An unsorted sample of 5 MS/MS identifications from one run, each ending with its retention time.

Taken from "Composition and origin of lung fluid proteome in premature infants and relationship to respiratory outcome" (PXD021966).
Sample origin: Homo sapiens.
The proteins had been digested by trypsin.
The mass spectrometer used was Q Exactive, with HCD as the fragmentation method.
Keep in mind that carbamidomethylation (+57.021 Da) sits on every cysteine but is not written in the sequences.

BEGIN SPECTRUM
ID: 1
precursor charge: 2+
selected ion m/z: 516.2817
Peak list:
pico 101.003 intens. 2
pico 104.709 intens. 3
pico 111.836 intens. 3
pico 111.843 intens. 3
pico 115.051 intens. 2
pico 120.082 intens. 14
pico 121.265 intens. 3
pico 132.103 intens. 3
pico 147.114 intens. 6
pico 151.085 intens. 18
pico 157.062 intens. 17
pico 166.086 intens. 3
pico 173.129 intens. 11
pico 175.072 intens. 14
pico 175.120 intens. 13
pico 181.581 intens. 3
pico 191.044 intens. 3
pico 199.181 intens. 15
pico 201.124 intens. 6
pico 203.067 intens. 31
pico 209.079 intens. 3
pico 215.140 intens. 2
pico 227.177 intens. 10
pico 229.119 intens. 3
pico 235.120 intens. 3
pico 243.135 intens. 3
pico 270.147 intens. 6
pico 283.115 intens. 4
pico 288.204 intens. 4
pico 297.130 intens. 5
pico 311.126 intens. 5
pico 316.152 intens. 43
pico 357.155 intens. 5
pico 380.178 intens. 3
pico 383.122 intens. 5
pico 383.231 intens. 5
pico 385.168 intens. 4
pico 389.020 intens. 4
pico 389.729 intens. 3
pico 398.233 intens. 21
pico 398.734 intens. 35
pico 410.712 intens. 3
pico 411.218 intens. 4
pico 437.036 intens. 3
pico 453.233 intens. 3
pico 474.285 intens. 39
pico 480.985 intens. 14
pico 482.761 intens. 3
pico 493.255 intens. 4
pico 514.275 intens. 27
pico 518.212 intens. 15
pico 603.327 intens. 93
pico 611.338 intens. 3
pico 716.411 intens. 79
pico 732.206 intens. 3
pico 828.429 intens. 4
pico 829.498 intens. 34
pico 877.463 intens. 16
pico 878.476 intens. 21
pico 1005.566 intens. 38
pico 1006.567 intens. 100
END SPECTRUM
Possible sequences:
* SDLLEWIR (99%)
Peak annotations: 175.072 [a2] | 175.120 [y1] | 199.181 [int. LL-28] | 201.124 [int. DL-28] | 203.067 [b2] | 215.140 [int. LE-28] | 227.177 [int. LL] | 229.119 [int. DL] | 243.135 [int. LE] | 288.204 [y2] | 316.152 [b3] | 474.285 [y3] | 603.327 [y4] | 716.411 [y5] | 829.498 [y6]
RT: 76.5 min

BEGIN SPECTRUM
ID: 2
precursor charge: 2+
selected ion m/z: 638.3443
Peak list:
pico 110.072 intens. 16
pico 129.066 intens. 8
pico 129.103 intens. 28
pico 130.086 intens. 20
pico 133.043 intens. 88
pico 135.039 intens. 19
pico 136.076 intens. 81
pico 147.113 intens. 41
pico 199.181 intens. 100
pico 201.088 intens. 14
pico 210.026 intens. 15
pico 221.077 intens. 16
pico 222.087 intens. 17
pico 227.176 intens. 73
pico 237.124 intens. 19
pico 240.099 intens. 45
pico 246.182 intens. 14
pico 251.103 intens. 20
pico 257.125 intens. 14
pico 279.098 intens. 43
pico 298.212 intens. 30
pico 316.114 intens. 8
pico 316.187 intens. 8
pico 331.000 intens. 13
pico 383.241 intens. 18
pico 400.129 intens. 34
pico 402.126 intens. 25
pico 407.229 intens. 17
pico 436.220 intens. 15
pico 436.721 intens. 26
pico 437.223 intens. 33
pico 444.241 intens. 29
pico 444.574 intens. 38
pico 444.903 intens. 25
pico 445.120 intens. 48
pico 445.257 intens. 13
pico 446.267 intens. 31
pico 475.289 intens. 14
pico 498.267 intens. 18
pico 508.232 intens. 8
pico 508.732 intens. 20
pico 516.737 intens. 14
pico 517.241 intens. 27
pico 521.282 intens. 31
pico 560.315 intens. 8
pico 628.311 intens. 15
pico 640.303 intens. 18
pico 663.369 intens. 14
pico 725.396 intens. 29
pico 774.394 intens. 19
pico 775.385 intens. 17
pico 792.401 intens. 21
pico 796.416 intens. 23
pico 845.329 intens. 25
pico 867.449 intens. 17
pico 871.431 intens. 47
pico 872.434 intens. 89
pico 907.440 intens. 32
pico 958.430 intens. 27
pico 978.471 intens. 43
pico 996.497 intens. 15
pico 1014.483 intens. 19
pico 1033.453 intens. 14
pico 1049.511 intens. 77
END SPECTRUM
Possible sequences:
* ILAADESTGSIAK (99%)
Peak annotations: 129.103 [y1-18] | 130.086 [y1-17] | 147.113 [y1] | 199.181 [a2] | 227.176 [b2] | 298.212 [b3] | 316.114 [int. ADE] | 475.289 [y5] | 663.369 [y7] | 774.394 [y8-18] | 775.385 [y8-17] | 792.401 [y8] | 907.440 [y9] | 978.471 [y10] | 1049.511 [y11]
RT: 45.5 min

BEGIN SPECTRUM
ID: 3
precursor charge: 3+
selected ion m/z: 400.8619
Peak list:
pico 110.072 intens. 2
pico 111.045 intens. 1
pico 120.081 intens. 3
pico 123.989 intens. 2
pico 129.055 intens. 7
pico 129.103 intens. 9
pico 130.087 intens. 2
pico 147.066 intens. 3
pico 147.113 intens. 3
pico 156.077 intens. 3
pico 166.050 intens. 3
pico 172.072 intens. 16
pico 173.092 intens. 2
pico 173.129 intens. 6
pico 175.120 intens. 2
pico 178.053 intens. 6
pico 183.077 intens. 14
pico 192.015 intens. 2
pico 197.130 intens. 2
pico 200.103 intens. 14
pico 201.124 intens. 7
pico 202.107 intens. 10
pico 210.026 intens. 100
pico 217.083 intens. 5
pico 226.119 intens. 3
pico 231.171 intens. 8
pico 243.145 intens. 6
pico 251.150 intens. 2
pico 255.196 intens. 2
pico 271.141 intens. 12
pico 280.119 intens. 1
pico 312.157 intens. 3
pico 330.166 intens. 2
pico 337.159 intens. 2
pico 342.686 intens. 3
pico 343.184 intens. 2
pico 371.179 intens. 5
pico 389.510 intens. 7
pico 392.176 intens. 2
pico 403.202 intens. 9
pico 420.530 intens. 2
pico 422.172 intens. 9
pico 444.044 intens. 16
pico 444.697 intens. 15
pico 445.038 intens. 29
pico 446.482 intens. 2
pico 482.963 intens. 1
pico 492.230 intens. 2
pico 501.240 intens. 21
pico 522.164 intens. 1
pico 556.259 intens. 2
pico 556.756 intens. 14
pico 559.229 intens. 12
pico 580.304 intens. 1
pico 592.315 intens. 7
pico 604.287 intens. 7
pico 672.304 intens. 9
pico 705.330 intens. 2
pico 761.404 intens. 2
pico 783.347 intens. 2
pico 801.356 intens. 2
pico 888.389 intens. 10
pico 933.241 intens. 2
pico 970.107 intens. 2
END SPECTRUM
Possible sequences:
* AQLSELHCDK (99%)
Peak annotations: 110.072 [immonium H] | 129.103 [y1-18] | 130.087 [y1-17] | 147.113 [y1] | 183.077 [b2-17] | 200.103 [b2] | 280.119 [y4^2] | 312.157 [int. LSE-18] | 330.166 [int. LSE] | 392.176 [y6-18^2] | 422.172 [y3] | 444.697 [y7^2] | 492.230 [y8-18^2] | 501.240 [y8^2] | 556.259 [y9-18^2] | 556.756 [y9-17^2] | 559.229 [y4] | 783.347 [y6-18] | 801.356 [y6] | 888.389 [y7]
RT: 30.1 min

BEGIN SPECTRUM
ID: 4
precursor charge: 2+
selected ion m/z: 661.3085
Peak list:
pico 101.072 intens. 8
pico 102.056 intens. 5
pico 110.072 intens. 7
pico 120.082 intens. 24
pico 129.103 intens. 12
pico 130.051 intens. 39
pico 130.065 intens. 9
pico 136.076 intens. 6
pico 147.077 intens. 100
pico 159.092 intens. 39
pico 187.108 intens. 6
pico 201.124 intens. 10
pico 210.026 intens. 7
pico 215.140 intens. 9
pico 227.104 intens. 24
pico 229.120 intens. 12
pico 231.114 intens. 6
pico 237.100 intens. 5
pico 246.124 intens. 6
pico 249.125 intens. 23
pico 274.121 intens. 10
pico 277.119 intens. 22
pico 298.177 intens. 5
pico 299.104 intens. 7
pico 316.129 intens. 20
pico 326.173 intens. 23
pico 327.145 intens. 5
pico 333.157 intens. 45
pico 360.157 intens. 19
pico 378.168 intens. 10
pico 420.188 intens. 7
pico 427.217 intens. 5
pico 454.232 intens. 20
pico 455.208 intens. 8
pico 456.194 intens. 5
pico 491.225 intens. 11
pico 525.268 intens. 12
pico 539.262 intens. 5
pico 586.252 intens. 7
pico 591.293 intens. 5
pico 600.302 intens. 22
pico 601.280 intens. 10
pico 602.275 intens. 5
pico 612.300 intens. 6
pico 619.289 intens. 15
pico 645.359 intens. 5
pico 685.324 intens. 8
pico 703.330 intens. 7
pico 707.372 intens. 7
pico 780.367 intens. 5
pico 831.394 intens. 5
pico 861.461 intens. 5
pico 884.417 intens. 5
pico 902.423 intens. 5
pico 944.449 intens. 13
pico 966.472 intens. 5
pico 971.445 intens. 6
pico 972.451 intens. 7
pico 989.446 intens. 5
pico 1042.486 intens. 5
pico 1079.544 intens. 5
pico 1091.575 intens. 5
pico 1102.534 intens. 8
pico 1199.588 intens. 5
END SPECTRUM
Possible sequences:
* EFTPEVQASWQ (99%)
Peak annotations: 101.072 [immonium Q] | 102.056 [a1] | 120.082 [immonium F] | 130.051 [y1-17] | 147.077 [y1] | 159.092 [immonium W] | 201.124 [int. EV-28] | 227.104 [int. PE] | 229.120 [int. EV] | 246.124 [int. SW-28] | 249.125 [a2] | 274.121 [int. SW] | 277.119 [b2] | 316.129 [y2-17] | 326.173 [int. PEV] | 333.157 [y2] | 360.157 [b3-18] | 378.168 [b3] | 420.188 [y3] | 427.217 [int. TPEV] | 454.232 [int. PEVQ] | 491.225 [y4] | 525.268 [int. PEVQA] | 586.252 [b5-18] | 601.280 [y5-18] | 612.300 [int. PEVQAS] | 619.289 [y5] | 685.324 [b6-18] | 703.330 [b6] | 831.394 [b7] | 884.417 [b8-18] | 902.423 [b8] | 944.449 [y8] | 971.445 [b9-18] | 972.451 [b9-18+i] | 989.446 [b9]
RT: 69.5 min

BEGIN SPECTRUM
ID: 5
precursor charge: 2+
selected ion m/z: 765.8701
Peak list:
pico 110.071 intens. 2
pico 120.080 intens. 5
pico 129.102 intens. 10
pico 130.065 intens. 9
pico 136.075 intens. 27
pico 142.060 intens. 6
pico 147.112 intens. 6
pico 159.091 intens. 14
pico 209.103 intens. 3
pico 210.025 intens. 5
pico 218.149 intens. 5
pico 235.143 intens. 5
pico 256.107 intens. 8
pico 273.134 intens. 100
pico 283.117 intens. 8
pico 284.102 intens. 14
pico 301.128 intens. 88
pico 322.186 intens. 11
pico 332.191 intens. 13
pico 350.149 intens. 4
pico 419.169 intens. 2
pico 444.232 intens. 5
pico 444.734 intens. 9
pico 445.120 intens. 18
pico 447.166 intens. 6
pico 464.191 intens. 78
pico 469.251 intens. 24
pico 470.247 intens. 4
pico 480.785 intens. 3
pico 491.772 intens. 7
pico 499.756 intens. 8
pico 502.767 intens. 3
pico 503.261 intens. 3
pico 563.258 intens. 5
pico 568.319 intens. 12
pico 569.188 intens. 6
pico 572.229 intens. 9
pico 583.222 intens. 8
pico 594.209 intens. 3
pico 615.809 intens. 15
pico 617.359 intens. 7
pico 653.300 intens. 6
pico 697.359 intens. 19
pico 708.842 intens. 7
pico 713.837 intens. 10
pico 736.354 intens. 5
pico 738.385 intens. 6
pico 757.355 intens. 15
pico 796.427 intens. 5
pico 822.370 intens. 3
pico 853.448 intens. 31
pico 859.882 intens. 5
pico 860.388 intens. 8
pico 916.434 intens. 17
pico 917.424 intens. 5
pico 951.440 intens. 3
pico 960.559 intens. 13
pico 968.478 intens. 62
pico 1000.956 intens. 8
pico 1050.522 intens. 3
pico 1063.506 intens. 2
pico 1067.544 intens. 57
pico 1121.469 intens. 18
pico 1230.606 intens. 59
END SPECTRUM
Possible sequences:
* NWYVDGVEVHNAK (99%)
Peak annotations: 110.071 [immonium H] | 129.102 [y1-18] | 136.075 [immonium Y] | 147.112 [y1] | 159.091 [immonium W] | 218.149 [y2] | 273.134 [a2] | 283.117 [b2-18] | 284.102 [b2-17] | 301.128 [b2] | 332.191 [y3] | 350.149 [int. WY] | 447.166 [b3-17] | 464.191 [b3] | 469.251 [y4] | 563.258 [b4] | 568.319 [y5] | 615.809 [y11^2] | 697.359 [y6] | 708.842 [y12^2] | 757.355 [precursor-17^2] | 796.427 [y7] | 853.448 [y8] | 968.478 [y9] | 1050.522 [y10-17] | 1067.544 [y10] | 1230.606 [y11]
RT: 52.2 min